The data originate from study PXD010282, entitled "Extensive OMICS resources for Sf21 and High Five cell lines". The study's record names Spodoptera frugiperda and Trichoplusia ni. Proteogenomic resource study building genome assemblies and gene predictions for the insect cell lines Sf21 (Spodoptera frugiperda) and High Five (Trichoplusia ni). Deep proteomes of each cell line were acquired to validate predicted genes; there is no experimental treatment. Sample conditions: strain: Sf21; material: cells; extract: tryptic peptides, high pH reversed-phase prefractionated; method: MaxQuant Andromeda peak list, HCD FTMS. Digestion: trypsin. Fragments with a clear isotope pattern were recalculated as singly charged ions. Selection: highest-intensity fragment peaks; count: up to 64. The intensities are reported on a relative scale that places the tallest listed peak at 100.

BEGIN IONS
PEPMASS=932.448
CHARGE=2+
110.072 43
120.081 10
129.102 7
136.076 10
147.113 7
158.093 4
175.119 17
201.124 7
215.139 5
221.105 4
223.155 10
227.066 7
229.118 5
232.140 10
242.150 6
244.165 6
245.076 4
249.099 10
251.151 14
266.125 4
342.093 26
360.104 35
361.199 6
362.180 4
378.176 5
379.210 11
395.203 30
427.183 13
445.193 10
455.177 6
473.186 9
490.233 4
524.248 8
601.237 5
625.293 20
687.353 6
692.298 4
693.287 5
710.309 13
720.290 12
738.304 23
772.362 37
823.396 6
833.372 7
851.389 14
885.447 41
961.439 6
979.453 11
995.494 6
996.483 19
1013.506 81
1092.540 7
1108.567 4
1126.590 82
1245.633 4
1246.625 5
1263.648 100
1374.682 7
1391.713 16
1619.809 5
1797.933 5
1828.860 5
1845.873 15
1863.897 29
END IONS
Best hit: EDDLQHLQLFTEYGR
Reliability: 99%
Modifications: none
Molecular formula: C82H122N22O28
Calculated monoisotopic mass: 1862.8799 Da
Explained intensity: 89%
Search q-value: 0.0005
Fragment matches: 110.072 immonium H, 120.081 immonium F, 136.076 immonium Y, 158.093 y1-NH3, 175.119 y1, 201.124 internal-DL-CO, 223.155 internal-HL-CO, 227.066 b2-H2O, 229.118 internal-DL, 232.140 y2, 242.150 internal-LQ, 245.076 b2, 251.151 internal-HL, 266.125 internal-QH, 342.093 b3-H2O, 360.104 b3, 378.176 y3-NH3, 379.210 internal-LQH, 395.203 y3, 445.193 a4, 455.177 b4-H2O, 473.186 b4, 490.233 b8(2+), 524.248 y4, 625.293 y5, 687.353 y11-H2O(2+), 710.309 a6, 720.290 b6-H2O, 738.304 b6, 772.362 y6, 823.396 a7, 833.372 b7-H2O, 851.389 b7, 885.447 y7, 961.439 b8-H2O, 979.453 b8, 995.494 y8-H2O, 996.483 y8-NH3, 1013.506 y8, 1092.540 b9, 1126.590 y9, 1245.633 y10-H2O, 1246.625 y10-NH3, 1263.648 y10, 1374.682 y11-NH3, 1391.713 y11, 1619.809 y13, 1863.897 prec